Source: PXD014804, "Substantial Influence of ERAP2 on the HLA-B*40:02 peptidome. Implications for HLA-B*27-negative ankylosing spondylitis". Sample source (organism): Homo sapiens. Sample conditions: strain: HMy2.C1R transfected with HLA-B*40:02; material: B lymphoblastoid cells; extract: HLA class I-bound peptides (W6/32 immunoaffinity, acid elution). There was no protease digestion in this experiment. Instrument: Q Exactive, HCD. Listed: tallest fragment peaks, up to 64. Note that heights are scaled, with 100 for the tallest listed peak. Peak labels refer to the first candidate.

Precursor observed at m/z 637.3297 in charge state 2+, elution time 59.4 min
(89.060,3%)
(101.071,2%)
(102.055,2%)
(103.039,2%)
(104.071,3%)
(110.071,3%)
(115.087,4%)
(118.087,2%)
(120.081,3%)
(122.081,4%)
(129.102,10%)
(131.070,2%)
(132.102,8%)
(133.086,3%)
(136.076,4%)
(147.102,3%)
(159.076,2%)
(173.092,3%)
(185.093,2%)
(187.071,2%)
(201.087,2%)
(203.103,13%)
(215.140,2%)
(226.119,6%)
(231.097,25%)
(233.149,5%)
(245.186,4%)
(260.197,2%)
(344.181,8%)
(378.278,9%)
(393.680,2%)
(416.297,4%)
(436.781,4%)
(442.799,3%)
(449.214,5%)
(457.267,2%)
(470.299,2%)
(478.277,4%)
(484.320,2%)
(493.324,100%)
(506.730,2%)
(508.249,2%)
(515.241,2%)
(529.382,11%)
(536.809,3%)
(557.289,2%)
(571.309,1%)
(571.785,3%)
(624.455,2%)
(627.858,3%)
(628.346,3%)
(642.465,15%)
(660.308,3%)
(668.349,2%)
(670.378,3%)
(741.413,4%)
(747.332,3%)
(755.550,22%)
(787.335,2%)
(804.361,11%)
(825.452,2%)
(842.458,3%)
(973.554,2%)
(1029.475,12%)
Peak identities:
m/z 132.10: y1
m/z 245.19: y2
m/z 470.30: y4
m/z 825.45: y8
m/z 449.21: b3
m/z 660.31: b5
m/z 747.33: b6
m/z 804.36: b7
m/z 1029.48: b9
m/z 515.24: b9²⁺
m/z 571.79: b10²⁺
m/z 787.34: b7-NH3
m/z 393.68: b7-H2O²⁺
m/z 506.73: b9-NH3²⁺
m/z 101.07: imm Q
m/z 102.06: imm E
m/z 136.08: imm Y
Proposed peptide: REYPNSGPQLL
Probability: 99%
Modified residues: none
Matched intensity: 18%
Bonds covered: 6 of 10
Species: Homo sapiens